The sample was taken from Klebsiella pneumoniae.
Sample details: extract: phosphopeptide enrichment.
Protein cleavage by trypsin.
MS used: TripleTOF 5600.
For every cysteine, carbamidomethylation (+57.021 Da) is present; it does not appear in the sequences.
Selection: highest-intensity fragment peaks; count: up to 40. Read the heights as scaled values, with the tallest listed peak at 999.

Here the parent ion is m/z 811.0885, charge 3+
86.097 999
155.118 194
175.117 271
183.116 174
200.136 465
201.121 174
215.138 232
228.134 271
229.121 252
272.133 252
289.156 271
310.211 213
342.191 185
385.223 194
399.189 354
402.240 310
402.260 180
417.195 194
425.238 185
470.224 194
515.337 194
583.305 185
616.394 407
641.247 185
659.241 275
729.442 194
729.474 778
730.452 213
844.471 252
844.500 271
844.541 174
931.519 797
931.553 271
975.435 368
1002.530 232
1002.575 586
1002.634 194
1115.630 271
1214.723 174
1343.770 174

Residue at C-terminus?
The residue is arginine (R).

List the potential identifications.
NINADM(+15.99)ATGAIEVLASDLTIINR
Estimated confidence: firm

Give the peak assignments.
175.117 (y1 +R), 402.240 (y3 +IN), 515.337 (y4 +I), 616.394 (y5 +T), 729.474 (y6 +L), 844.500 (y7 +D), 931.519 (y8 +S), 1002.575 (y9 +A), 1115.630 (y10 +L), 1214.723 (y11 +V), 1343.770 (y12 +E), 228.134 (b2 +NI), 975.435 (b10), 272.133 (y2-NH3), 385.223 (y3-NH3), 200.136 (a2), 229.121 (int EV), 86.097 (immonium L/I)